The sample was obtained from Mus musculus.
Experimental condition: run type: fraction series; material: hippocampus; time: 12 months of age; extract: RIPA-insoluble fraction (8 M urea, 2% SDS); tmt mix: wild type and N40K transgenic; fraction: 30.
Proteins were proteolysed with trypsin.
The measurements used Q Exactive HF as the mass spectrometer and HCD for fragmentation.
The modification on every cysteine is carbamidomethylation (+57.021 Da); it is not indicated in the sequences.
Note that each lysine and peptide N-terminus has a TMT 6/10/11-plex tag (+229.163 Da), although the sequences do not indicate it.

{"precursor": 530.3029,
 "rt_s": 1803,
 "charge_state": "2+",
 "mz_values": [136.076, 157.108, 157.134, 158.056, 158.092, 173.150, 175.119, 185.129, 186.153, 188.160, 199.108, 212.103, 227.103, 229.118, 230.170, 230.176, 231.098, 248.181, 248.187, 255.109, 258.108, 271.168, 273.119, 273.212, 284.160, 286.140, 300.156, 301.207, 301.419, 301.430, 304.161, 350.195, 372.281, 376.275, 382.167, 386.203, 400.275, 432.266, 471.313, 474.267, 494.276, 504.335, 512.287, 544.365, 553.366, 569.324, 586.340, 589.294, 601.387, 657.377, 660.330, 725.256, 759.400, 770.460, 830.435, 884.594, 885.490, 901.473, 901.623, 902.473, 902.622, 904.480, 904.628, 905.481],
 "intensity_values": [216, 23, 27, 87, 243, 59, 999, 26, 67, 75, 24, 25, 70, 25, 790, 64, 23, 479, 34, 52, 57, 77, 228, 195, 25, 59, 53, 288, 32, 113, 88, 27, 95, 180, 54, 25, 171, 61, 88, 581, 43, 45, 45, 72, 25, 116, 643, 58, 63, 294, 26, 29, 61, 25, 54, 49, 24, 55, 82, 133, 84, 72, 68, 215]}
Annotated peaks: y1-H2O 157.108, int AL-CO 157.134, y1-NH3 158.092, y1 175.119, int AL 185.129, int LN[Deamidated] 229.118, cleaved tag 230.170, int ADA 258.108, y2-NH3 273.119, a1 273.212, int VAD 286.140, int DAL 300.156, b1 301.207, a2 372.281, y3-NH3 386.203, b2 400.275, b3 471.313, y4 474.267, b4 586.340, y5 589.294, b5 657.377, y6 660.330, y7 759.400, b6 770.460, b7 885.490
Suggested sequence: AVADALN[Deamidated]R
Certainty: almost certain, 99%
Other contenders: none
Mods: deamidation on N7 | Chemical formula: C42[13C]4H79N12[15N]O15 | Calculated mass: 1058.5923 Da | Precursor error: -1.0 ppm | Bond coverage: 7 of 7 | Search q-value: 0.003 | Source protein: Microtubule-associated protein 6 (Map6, Q7TSJ2) | Taxon: Mus musculus | Measured neutral mass: 1058.591 Da | Order taken from the database: none